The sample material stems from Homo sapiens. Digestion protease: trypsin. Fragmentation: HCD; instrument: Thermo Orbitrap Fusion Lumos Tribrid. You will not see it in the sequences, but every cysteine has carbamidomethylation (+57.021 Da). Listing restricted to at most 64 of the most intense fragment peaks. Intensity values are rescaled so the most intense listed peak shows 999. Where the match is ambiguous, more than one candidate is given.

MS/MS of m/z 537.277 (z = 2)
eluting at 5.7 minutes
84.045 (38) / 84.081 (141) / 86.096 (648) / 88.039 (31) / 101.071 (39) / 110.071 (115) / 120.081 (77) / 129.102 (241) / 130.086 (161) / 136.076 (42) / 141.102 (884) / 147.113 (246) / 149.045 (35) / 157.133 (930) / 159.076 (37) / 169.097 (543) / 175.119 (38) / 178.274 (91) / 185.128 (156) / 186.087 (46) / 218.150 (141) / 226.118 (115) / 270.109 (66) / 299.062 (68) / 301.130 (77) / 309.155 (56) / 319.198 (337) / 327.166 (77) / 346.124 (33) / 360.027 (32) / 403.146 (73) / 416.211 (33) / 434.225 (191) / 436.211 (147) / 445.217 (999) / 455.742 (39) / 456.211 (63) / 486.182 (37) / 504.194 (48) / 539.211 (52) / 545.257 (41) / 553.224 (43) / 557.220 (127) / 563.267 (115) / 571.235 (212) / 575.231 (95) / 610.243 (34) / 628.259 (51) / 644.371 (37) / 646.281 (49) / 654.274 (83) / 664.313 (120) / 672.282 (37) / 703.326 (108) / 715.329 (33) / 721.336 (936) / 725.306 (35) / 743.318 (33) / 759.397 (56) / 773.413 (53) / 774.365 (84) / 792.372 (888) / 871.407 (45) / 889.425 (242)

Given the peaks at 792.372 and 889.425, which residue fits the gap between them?
The residue matching the gap of 97.053 is proline (P), residue mass 97.053.

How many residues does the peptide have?
It contains 11 residues.

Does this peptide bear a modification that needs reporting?
No, there is none to report.

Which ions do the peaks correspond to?
445.22 -> y9 2+ | 721.34 -> y7 | 157.13 -> a2 | 792.37 -> y8 | 141.10 -> internal-PA-CO | 86.10 -> imm L/I | 169.10 -> internal-PA | 319.20 -> y3 | 147.11 -> y1 | 889.43 -> y9 | 129.10 -> y1-H2O | 571.24 -> internal-PAGTED | 434.23 -> y4 | 130.09 -> y1-NH3 | 185.13 -> b2 | 436.21 -> y9-H2O 2+ | 218.15 -> y2 | 84.08 -> imm K-NH3 | 664.31 -> y6 | 226.12 -> internal-PAG | 563.27 -> y5 | 703.33 -> y7-H2O | 774.37 -> y8-H2O | 327.17 -> internal-PAGT | 403.15 -> internal-GTED | 456.21 -> internal-PAGTE | 871.41 -> y9-H2O | 545.26 -> y5-H2O | 84.05 -> imm E-H2O | 159.08 -> internal-GT | 346.12 -> internal-TED | 416.21 -> y4-H2O | 88.04 -> imm D

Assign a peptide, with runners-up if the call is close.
{"ALPAGTEDTAK": "very high, 99%"}

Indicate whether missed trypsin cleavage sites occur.
The peptide contains none.

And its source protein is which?
Gelsolin (GSN, P06396), residues 279 to 289 (other genes whose proteins hold it: 1).

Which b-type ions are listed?
b2.